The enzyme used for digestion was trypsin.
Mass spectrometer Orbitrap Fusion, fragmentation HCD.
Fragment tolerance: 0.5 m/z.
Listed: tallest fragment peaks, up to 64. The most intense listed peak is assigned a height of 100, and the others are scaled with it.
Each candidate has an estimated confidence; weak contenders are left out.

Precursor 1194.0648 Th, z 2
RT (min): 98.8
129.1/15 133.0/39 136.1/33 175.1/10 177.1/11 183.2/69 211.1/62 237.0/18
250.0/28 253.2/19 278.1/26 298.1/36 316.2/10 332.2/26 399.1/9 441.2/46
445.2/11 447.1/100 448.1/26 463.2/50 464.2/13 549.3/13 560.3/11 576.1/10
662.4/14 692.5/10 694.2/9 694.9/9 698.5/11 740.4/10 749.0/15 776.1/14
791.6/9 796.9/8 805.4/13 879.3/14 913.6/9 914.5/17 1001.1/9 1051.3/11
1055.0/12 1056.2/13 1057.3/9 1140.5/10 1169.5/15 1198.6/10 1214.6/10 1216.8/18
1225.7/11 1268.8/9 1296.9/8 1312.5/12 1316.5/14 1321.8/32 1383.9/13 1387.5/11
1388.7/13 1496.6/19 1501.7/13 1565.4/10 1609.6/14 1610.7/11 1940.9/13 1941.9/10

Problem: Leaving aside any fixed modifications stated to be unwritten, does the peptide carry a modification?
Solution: Yes (oxidation on M15).

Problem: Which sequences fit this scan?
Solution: NYYPTTDGREDAIIM[Oxidation]ALPISM 0.99

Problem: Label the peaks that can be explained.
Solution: 237.0 y2 | 447.1 y4 | 560.3 y5 | 278.1 b2 | 441.2 b3 | 740.4 b6 | 1312.5 b11 | 692.5 b12²⁺ | 1496.6 b13 | 749.0 b13²⁺ | 1609.6 b14 | 805.4 b14²⁺ | 914.5 b16²⁺ | 1940.9 b17 | 332.2 y3-H2O | 1051.3 b9-NH3 | 250.0 a2 | 1169.5 a10 | 136.1 imm. Y | 448.1 y4 isotope | 1610.7 b14 isotope | 1941.9 b17 isotope